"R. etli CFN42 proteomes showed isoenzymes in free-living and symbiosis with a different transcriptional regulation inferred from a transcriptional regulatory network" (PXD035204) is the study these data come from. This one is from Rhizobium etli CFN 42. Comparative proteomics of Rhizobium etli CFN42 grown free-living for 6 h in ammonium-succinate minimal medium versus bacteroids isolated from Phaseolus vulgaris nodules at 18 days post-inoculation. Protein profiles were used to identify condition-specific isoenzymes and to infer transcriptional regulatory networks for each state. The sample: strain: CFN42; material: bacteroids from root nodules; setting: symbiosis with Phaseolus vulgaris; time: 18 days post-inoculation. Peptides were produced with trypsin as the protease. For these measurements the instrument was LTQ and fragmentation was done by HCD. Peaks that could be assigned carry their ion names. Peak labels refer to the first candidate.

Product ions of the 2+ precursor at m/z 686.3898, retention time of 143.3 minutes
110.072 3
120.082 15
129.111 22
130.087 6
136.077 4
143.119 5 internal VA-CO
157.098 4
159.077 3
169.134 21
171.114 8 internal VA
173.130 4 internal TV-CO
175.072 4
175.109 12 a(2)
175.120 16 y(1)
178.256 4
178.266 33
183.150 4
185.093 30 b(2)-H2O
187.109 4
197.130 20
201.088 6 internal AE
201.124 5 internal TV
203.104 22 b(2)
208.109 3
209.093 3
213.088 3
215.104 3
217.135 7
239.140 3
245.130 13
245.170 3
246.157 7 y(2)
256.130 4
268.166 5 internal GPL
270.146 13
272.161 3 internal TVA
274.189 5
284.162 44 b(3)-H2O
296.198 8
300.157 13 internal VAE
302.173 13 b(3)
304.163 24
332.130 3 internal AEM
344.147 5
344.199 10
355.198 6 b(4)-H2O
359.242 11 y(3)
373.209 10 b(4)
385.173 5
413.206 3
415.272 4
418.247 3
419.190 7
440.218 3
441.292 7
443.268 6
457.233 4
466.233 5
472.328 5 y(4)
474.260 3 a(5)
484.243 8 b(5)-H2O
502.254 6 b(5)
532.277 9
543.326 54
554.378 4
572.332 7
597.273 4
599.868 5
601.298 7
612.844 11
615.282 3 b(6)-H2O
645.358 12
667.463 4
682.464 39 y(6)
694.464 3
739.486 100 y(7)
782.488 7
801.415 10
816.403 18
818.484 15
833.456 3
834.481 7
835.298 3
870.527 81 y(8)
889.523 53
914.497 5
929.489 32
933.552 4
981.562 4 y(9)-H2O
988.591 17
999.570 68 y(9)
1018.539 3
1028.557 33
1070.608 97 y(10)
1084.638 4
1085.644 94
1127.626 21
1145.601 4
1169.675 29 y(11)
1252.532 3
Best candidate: TTVAEMGPLLLAR (almost certain)
Modifications: none; Chemical formula: C60H106N16O18S; Monoisotopic mass: 1370.7592 Da; Precursor error: +4.3 ppm; Share of listed intensity explained: 47%; Cleavages seen: 10 of 12; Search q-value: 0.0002; From protein: ATP-binding protein (RHE_CH01181, Q2KB00); Protein positions: 118-130